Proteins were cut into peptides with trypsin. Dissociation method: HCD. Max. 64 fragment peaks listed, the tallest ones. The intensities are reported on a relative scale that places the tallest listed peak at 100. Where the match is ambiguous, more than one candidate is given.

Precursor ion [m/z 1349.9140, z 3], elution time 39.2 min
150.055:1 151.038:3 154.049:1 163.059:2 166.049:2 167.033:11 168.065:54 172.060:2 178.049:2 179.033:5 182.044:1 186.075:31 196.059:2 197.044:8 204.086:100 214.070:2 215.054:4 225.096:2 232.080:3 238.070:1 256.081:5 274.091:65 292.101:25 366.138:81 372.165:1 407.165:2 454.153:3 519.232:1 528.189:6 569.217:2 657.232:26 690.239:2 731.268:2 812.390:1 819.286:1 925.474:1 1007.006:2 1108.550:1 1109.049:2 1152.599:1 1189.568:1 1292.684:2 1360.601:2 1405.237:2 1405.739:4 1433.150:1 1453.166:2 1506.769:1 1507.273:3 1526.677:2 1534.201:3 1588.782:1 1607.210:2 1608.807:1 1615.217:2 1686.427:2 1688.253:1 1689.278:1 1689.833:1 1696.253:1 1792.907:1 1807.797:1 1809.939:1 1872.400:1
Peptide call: LNDTTLQVLNTWYTK with an N-glycan of about 2238 Da, composition not settled
How sure: very likely
Matched peaks: 812.39 (y6+); 925.47 (y7+); 1152.60 (y9+); 168.07 (HexNAc-2H2O); 186.08 (HexNAc-H2O); 204.09 (HexNAc); 274.09 (NeuAc-H2O); 292.10 (NeuAc); 366.14 (HexHexNAc); 528.19 (Hex2HexNAc); 657.23 (HexHexNAcNeuAc); 1007.01 (Y1++); 1108.55 (Y2++); 1189.57 (Y3++); 1809.94 (Y0+); 1109.05 (Y2++ isotope)